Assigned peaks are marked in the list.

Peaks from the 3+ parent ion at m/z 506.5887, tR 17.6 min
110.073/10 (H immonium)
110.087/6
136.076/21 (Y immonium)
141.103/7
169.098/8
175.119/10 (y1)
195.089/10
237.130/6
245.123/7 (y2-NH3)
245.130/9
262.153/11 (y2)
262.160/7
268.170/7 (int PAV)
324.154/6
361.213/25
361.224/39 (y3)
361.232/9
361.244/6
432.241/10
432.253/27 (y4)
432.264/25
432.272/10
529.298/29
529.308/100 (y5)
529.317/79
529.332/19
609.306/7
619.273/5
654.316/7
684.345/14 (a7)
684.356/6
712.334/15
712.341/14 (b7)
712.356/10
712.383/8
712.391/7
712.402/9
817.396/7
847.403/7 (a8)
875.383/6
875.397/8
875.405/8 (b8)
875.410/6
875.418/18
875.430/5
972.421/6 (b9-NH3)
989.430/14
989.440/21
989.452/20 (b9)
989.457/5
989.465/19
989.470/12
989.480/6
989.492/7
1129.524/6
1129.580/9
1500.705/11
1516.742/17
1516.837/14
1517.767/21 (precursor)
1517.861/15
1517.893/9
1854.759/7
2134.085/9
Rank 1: GDVVHGFYNPAVSR (0.99)
Modified residues: none
Mass error: +1.3 ppm
Matched intensity: 36%
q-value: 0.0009
Protein match: Calcium-transporting ATPase type 2C member 1 (ATP2C1, P98194)
Taxon: Homo sapiens
Observed mass: 1516.744 Da

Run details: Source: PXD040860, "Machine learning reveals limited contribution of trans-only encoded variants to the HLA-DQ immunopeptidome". The sample under study is from Homo sapiens. Sample details: run type: fraction series; strain: IHW09100; material: HLA-homozygous B lymphoblastoid cells; medium: RPMI with 15% fetal bovine serum and sodium pyruvate; extract: HLA-DQ-bound peptides (SPVL3 antibody affinity eluate); fraction: RP-HPLC fraction 19. No enzymatic digestion preceded the measurement of these peptides. Instrument used: TripleTOF 5600.